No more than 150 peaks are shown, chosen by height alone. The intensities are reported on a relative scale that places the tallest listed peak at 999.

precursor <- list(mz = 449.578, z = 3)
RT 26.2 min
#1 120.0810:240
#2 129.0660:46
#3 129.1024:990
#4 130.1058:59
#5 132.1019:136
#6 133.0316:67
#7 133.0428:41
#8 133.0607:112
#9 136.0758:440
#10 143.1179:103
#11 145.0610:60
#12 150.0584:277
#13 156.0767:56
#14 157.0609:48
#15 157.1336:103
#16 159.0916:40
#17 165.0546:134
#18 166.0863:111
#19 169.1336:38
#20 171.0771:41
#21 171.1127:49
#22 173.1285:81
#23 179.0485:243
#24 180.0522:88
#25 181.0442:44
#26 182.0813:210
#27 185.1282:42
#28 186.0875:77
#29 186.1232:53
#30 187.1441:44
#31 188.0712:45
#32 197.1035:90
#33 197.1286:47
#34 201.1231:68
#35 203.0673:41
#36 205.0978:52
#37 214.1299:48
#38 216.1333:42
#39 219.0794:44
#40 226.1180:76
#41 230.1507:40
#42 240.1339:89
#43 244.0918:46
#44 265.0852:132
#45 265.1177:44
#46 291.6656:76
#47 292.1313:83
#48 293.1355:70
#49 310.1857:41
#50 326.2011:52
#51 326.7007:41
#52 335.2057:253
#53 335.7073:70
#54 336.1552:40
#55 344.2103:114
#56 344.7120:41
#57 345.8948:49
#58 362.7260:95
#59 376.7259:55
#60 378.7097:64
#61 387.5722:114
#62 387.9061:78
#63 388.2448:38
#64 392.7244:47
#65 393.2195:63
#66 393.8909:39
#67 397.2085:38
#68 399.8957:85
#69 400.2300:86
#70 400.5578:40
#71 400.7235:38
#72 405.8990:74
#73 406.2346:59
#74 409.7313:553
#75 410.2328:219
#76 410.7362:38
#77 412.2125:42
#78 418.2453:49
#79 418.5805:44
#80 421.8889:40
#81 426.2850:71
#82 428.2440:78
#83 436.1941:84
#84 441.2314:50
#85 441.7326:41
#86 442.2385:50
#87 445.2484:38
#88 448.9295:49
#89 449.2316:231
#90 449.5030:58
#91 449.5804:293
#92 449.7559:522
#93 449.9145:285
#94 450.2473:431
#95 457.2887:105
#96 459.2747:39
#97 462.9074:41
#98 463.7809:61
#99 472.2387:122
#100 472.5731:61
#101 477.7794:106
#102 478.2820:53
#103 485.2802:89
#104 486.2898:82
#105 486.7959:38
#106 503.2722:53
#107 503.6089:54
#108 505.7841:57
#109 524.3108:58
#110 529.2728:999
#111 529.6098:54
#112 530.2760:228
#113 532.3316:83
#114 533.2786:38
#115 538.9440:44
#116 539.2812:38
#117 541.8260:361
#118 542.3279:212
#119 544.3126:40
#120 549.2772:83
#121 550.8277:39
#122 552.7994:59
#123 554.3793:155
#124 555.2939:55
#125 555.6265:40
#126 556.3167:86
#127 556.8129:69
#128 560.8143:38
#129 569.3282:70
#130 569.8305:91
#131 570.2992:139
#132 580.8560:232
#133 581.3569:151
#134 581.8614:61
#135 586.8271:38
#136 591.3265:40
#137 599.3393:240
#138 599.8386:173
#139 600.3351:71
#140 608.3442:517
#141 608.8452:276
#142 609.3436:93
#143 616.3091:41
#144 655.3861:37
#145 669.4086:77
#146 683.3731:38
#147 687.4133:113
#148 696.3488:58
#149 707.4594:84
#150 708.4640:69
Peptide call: GRISDARVVKDM - 99%
PTMs: none | Elemental formula: C55H99N19O18S | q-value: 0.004 | Protein: Cytotoxic granule associated RNA binding protein TIA1 (TIA1, P31483) | Position in protein: 130-141 | Measured neutral mass: 1345.712 Da
Identified fragments:
m/z 150.0584: y1
m/z 265.0852: y2
m/z 409.7313: y7 2+
m/z 214.1299: b2
m/z 529.2728: b5
m/z 378.7097: b7 2+
m/z 428.2440: b8 2+
m/z 477.7794: b9 2+
m/z 541.8260: b10 2+
m/z 599.3393: b11 2+
m/z 400.7235: y7-H2O 2+
m/z 197.1035: b2-NH3
m/z 310.1857: b3-NH3
m/z 449.5804: precursor 3+
m/z 426.2850: int ARVV
m/z 442.2385: int DARV
m/z 410.2328: y7 2+ isotope
m/z 410.7362: y7 2+ 2nd isotope
m/z 449.9145: precursor 3+ isotope
m/z 450.2473: precursor 3+ 2nd isotope
m/z 478.2820: b9 2+ isotope
m/z 530.2760: b5 isotope
m/z 542.3279: b10 2+ isotope
m/z 599.8386: b11 2+ isotope
m/z 600.3351: b11 2+ 2nd isotope

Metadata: The sample analysed here came from Homo sapiens. Sample conditions: strain: HEK 293T; extract: chymotrypsin digest. Digest: chymotrypsin. MS/MS on Q Exactive, fragmentation by HCD.